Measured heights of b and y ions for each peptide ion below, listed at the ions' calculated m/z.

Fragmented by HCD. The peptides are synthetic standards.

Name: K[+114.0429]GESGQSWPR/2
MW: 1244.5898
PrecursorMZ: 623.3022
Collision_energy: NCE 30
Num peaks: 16
175.119 12 y1
272.172 91 y2
300.167 25 b2
429.209 42 b3
458.251 25 y3
516.241 13 b4
545.283 33 y4
573.263 5 b5
673.342 14 y5
701.321 14 b6
730.363 56 y6
788.353 11 b7
817.395 95 y7
946.438 79 y8
974.433 24 b8
1003.459 100 y9

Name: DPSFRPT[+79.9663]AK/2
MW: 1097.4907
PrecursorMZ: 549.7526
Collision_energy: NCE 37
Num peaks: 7
147.113 100 y1
213.087 55 b2
218.150 41 y2
300.119 32 b3
492.239 33 y8++
603.289 20 b5
886.418 32 y7

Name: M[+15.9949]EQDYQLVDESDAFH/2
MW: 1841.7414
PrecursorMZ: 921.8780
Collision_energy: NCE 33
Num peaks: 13
156.077 100 y1
277.085 46 b2
303.145 55 y2
374.182 23 y3
405.144 63 b3
489.209 25 y4
520.171 65 b4
576.241 29 y5
705.284 29 y6
820.311 76 y7
919.379 62 y8
1032.463 44 y9
1323.585 22 y11